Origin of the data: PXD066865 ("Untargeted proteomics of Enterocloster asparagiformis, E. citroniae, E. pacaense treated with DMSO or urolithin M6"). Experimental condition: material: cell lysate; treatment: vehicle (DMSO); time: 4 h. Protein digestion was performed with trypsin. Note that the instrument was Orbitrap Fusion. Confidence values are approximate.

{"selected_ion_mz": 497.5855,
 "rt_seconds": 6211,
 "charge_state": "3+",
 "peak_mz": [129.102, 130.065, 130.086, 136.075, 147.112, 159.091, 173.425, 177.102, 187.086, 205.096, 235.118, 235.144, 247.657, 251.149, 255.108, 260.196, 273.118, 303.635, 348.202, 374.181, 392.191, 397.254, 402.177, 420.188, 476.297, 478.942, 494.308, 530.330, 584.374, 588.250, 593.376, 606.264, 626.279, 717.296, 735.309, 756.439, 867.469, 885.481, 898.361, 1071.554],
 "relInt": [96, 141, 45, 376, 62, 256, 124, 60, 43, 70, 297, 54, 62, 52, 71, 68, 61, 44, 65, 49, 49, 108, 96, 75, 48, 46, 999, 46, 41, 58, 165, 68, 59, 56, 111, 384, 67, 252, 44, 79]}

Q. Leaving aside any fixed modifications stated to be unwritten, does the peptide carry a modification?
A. No, none to report.

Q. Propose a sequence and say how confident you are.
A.
1. FGGSAWEYVPHLK: 0.99

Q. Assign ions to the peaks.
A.
129.102  y1-H2O
130.086  y1-NH3
136.075  imm. Y
147.112  y1
159.091  imm. W
177.102  a2
187.086  b2-H2O
205.096  b2
235.118  internal PH
247.657  y4^2
251.149  internal HL
260.196  y2
273.118  internal GGSA
348.202  internal PHL
392.191  a5
397.254  y3
402.177  b5-H2O
420.188  b5
476.297  y4-H2O
494.308  y4
588.250  b6-H2O
593.376  y5
606.264  b6
717.296  b7-H2O
735.309  b7
756.439  y6
867.469  y7-H2O
885.481  y7
1071.554  y8